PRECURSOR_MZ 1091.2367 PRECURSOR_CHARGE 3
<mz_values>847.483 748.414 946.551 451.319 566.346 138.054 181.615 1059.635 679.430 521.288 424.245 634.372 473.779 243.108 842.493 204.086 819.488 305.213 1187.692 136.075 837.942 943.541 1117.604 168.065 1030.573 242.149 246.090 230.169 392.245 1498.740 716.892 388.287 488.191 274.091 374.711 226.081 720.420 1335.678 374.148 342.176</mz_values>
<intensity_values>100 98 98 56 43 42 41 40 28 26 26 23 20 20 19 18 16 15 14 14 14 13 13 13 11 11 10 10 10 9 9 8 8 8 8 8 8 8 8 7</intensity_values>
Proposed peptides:
* (+304.21)-SELNVVLQNMNQVYSMSSTYIDK(+304.21), very strong
Calculated mass: 3270.6761 Da
Mass error: +3.7 ppm
Explained intensity: 76%
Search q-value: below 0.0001
Organism: Homo sapiens
Measured neutral mass: 3270.688 Da
Ion assignments: 847.483 b5, 748.414 b4, 946.551 b6, 451.319 y1, 566.346 y2, 1059.635 b7, 679.430 y3, 521.288 b2, 634.372 b3, 243.108 QN internal, 842.493 y4, 819.488 a5, 305.213 intact tag, 1187.692 b8, 136.075 imm(Y), 943.541 y5, 1117.604 y7, 1030.573 y6, 242.149 LQ internal, 246.090 NM internal, 392.245 b1, 1498.740 y10, 488.191 QNMN internal, 720.420 a4, 1335.678 y9, 374.148 QNM internal, 342.176 NQV internal

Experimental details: Organism: Homo sapiens. Recorded for this sample: strain: RPE1; material: cells; tmt mix: wild type and Cdh1 mutant, barasertib and untreated. Proteins were subjected to digestion with trypsin. Instrument: Orbitrap Eclipse, HCD.